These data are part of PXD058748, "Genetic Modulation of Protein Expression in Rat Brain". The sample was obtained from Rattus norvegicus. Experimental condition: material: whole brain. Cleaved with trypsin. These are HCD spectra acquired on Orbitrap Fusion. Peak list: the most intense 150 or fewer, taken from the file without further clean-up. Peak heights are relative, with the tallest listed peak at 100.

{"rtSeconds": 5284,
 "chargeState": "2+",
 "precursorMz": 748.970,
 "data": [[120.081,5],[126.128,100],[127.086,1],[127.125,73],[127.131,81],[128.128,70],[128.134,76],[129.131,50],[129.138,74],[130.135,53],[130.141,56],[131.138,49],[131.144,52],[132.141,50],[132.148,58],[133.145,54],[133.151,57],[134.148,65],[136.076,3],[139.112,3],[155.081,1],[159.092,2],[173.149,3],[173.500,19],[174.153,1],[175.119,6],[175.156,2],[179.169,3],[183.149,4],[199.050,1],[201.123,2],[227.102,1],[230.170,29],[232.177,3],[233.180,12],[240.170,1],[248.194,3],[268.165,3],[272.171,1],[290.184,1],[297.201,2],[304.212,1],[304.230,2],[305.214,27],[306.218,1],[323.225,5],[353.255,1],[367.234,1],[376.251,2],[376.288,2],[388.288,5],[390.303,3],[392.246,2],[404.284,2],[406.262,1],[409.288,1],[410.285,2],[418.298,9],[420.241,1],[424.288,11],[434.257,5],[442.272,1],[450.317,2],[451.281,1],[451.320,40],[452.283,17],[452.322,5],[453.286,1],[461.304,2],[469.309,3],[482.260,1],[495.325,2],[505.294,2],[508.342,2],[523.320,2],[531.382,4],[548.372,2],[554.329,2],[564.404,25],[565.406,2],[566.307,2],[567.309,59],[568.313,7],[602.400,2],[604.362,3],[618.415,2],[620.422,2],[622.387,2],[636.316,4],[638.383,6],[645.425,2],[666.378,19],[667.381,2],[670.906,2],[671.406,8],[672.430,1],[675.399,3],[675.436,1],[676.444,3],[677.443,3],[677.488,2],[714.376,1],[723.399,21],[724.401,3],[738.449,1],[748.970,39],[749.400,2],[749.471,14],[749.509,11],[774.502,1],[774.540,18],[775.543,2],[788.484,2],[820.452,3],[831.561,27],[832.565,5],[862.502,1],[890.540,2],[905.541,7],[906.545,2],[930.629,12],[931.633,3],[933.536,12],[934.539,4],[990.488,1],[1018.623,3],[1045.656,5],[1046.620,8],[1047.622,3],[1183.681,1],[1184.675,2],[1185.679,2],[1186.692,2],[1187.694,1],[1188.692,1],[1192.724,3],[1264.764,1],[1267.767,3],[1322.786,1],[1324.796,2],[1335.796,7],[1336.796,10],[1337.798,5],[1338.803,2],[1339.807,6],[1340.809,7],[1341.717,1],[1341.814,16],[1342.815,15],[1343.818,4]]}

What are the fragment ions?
{"120.081": "F immonium", "126.128": "reporter ion", "127.086": "internal GP-CO", "127.125": "reporter ion", "127.131": "reporter ion", "128.128": "reporter ion", "128.134": "reporter ion", "129.131": "reporter ion", "129.138": "reporter ion", "130.135": "reporter ion", "130.141": "reporter ion", "131.138": "reporter ion", "131.144": "reporter ion", "132.141": "reporter ion", "132.148": "reporter ion", "133.145": "reporter ion", "133.151": "reporter ion", "134.148": "reporter ion", "155.081": "internal GP", "268.165": "internal GPI", "305.214": "intact tag", "306.218": "intact tag M+1", "367.234": "internal VGPI", "424.288": "a1", "451.320": "y1", "452.283": "b1", "452.322": "y1 M+1", "453.286": "b1 M+1", "564.404": "y2", "565.406": "y2 M+1", "567.309": "b2", "568.313": "b2 M+1", "638.383": "a3", "666.378": "b3", "667.381": "b3 M+1", "677.488": "y3", "723.399": "b4", "724.401": "b4 M+1", "748.970": "parent(2+)", "749.471": "parent(2+) M+1", "774.540": "y4", "775.543": "y4 M+1", "820.452": "b5", "831.561": "y5", "832.565": "y5 M+1", "905.541": "a6", "906.545": "a6 M+1", "930.629": "y6", "931.633": "y6 M+1", "933.536": "b6", "934.539": "b6 M+1", "1018.623": "a7", "1045.656": "y7", "1046.620": "b7", "1047.622": "b7 M+1"}

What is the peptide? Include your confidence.
  [TMTpro]-FDVGPILK[TMTpro], 0.99